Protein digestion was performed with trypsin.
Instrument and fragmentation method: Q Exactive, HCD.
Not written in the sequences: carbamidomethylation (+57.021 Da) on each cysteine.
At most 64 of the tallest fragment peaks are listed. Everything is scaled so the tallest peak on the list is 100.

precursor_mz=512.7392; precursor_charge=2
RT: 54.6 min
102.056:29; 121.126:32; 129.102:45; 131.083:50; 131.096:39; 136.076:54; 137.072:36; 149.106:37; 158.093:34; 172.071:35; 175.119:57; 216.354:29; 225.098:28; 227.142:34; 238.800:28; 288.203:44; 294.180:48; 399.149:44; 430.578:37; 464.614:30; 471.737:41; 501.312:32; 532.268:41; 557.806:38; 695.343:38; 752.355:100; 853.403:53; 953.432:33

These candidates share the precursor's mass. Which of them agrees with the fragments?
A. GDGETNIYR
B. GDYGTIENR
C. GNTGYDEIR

C, GNTGYDEIR. Tally of matched b and y ions: 1 for A, 1 for B and 7 for C.

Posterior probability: 0.99
Ions assigned: 102.056 imm. E | 136.076 imm. Y | 158.093 y1-NH3 | 172.071 b2 | 175.119 y1 | 288.203 y2 | 532.268 y4 | 695.343 y5 | 752.355 y6 | 853.403 y7